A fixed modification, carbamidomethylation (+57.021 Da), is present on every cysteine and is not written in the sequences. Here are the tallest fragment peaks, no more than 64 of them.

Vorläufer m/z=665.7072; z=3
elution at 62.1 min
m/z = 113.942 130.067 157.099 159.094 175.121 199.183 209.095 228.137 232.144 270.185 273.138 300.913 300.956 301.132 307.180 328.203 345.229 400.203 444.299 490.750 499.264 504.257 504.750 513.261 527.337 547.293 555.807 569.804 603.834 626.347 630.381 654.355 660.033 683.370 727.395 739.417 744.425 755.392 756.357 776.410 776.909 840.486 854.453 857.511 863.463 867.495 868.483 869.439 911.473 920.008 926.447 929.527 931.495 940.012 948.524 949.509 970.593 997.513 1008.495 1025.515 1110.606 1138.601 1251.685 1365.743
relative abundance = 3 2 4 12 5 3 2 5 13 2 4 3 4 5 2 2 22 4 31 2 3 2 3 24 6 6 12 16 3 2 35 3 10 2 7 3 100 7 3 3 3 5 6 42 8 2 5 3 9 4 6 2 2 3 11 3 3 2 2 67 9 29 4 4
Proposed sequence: VGITRPDDGNIINWVLGR
Conf.: 99%
Formula: C88H143N27O26; Monoisotopic mass: 1994.0698 Da; Precursor mass error: +15.0 ppm; Neutral mass: 1994.100 Da; Order not shown by the fragments: T4-R5, P6-D7
Annotated peaks:
y6	744.425
b10	1025.515
y7	857.511
y5	630.381
y4	444.299
b11	1138.601
b10²⁺	513.261
y3	345.229
b11²⁺	569.804
y2	232.144
immonium W	159.094
y17²⁺	948.524
p-NH3³⁺	660.033
a11	1110.606
b9	911.473
y15²⁺	863.463
y6-NH3	727.395
b8	854.453
b5	527.337
y1	175.121
y7-NH3	840.486
internal-NI	228.137
internal-NW	301.132
b12	1251.685
internal-NW-CO	273.138
b2	157.099
y16²⁺	920.008
internal-NWV	400.203
b14²⁺ iso1	776.909
b7	739.417
b14²⁺	776.410
y17-NH3²⁺	940.012
y8	970.593
b10-NH3²⁺	504.750
b13²⁺	683.370
b3	270.185
y3-NH3	328.203
b10-NH3	1008.495
a10	997.513
b12²⁺	626.347
y5-NH3²⁺	307.180
b10-H2O²⁺	504.257

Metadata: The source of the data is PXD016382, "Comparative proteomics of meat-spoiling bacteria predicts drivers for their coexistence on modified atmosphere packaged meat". The sample: material: bacterial cells; medium: meat simulation medium; time: exponential growth phase. The digest was prepared with trypsin. Fragmentation was carried out by HCD, with Q Exactive HF-X as the instrument.